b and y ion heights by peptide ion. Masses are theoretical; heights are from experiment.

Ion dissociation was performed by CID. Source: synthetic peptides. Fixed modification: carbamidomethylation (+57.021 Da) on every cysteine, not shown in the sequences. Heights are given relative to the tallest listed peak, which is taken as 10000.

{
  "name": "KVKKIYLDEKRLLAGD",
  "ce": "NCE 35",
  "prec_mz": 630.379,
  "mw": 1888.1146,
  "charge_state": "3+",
  "mz": [191.066, 228.171, 242.684, 262.103, 299.226, 356.266, 375.187, 380.758, 386.737, 437.300, 451.259, 484.361, 488.271, 494.813, 508.772, 559.334, 565.314, 597.445, 623.382, 644.373, 646.846, 701.432, 703.388, 757.974, 760.508, 767.435, 772.468, 814.517, 831.483, 850.035, 873.592, 878.546, 881.017, 901.510, 988.619, 1016.537, 1117.662, 1129.621, 1292.684],
  "intensity": [238, 476, 238, 476, 238, 833, 357, 238, 2142, 595, 4880, 595, 476, 1310, 833, 1310, 1428, 1548, 952, 1666, 952, 1666, 2262, 714, 595, 5713, 1666, 3928, 7617, 714, 476, 1786, 10000, 1310, 2856, 1190, 714, 357, 476],
  "assignment": ["y2", "b2", "b4^2", "y3", "b5^2", "b3", "y4", "b6^2", "y7^2", "b7^2", "y8^2", "b4", "y5", "b8^2", "y9^2", "b9^2", "y10^2", "b5", "b10^2", "y6", "y11^2", "b11^2", "y12^2", "b12^2", "b6", "y13^2", "y7", "b13^2", "y14^2", "b14^2", "b7", "b15^2", "y15^2", "y8", "b8", "y9", "b9", "y10", "y11"]
}

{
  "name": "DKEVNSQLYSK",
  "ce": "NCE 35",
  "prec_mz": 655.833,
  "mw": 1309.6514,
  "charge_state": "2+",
  "mz": [234.145, 244.129, 337.161, 373.172, 397.208, 472.240, 510.292, 582.780, 586.283, 598.320, 638.351, 673.315, 725.383, 801.374, 839.426, 914.458, 938.494, 1067.537, 1077.521, 1164.553],
  "intensity": [1400, 1700, 300, 2900, 2500, 2800, 1600, 100, 600, 8799, 3000, 200, 3401, 500, 10000, 1600, 9600, 9600, 2100, 900],
  "assignment": ["y2", "b2", "b6^2", "b3", "y3", "b4", "y4", "b10^2", "b5", "y10^2", "y5", "b6", "y6", "b7", "y7", "b8", "y8", "y9", "b9", "b10"]
}

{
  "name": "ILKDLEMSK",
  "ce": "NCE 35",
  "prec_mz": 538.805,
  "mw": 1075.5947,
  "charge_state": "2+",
  "mz": [227.175, 234.145, 304.160, 355.270, 365.185, 422.236, 425.721, 465.752, 470.297, 482.263, 494.228, 583.381, 607.312, 712.424, 722.339, 843.464, 850.434, 930.496, 963.518],
  "intensity": [1300, 400, 100, 200, 1500, 200, 10000, 100, 1300, 5098, 1000, 400, 1600, 1200, 5801, 600, 9800, 800, 900],
  "assignment": ["b2", "y2", "y5^2", "b3", "y3", "b7^2", "y7^2", "b8^2", "b4", "y8^2", "y4", "b5", "y5", "b6", "y6", "b7", "y7", "b8", "y8"]
}